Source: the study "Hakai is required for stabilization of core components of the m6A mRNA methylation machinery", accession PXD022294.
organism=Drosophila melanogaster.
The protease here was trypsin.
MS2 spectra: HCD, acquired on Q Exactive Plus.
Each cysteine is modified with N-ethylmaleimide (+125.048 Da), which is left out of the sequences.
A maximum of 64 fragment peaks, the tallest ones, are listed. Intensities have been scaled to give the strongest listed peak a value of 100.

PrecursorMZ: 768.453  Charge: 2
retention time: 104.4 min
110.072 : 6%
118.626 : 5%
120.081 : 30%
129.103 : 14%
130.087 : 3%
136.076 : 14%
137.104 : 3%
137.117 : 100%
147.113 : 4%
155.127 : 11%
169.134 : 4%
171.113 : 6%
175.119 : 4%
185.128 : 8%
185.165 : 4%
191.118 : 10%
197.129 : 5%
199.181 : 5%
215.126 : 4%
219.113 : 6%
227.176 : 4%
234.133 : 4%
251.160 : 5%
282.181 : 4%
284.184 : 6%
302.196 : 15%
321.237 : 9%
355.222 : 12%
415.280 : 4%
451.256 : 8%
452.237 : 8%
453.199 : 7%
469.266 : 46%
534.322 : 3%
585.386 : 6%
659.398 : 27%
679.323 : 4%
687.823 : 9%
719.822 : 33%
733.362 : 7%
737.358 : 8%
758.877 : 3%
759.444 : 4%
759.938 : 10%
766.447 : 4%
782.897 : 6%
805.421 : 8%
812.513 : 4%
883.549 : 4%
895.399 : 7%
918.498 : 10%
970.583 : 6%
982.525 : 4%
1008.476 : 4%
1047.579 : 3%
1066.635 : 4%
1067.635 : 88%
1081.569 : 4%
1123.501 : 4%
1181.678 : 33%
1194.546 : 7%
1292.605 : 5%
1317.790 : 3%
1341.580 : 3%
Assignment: AFK[Label:13C(6)15N(2)]NPSANLGLIFK[Label:13C(6)15N(2)]
Probability: 0.99
Mods: a heavy SILAC label on K3 and a heavy SILAC label on K14
Calculated mass: 1534.8842 Da
Share of listed intensity explained: 66%
Cleavages seen: 10 of 13
Precursor neutral mass: 1534.891 Da
Stretches of unproven order: A1-F2, N8-L9, G10-L11
Fragment ions:
110.072 : 6% ?
118.626 : 5% ?
120.081 : 30% imm. F
129.103 : 14% ?
130.087 : 3% ?
136.076 : 14% ?
137.104 : 3% ?
137.117 : 100% y1-H2O
147.113 : 4% ?
155.127 : 11% y1
169.134 : 4% ?
171.113 : 6% internal LG
175.119 : 4% ?
185.128 : 8% ?
185.165 : 4% ?
191.118 : 10% a2
197.129 : 5% ?
199.181 : 5% internal LI-CO
215.126 : 4% ?
219.113 : 6% b2
227.176 : 4% internal LI
234.133 : 4% ?
251.160 : 5% internal K[Label:13C(6)15N(2)]N
282.181 : 4% ?
284.184 : 6% y2-H2O
302.196 : 15% y2
321.237 : 9% ?
355.222 : 12% b3
415.280 : 4% y3
451.256 : 8% b4-H2O
452.237 : 8% b4-NH3
453.199 : 7% ?
469.266 : 46% b4
534.322 : 3% y10^2
585.386 : 6% y5
659.398 : 27% y12^2
679.323 : 4% ?
687.823 : 9% ?
719.822 : 33% ?
733.362 : 7% ?
737.358 : 8% ?
758.877 : 3% ?
759.444 : 4% prec-H2O^2
759.938 : 10% prec-NH3^2
766.447 : 4% ?
782.897 : 6% ?
805.421 : 8% ?
812.513 : 4% y7
883.549 : 4% y8
895.399 : 7% ?
918.498 : 10% ?
970.583 : 6% y9
982.525 : 4% ?
1008.476 : 4% ?
1047.579 : 3% ?
1066.635 : 4% ?
1067.635 : 88% y10
1081.569 : 4% ?
1123.501 : 4% ?
1181.678 : 33% y11
1194.546 : 7% ?
1292.605 : 5% ?
1317.790 : 3% y12
1341.580 : 3% ?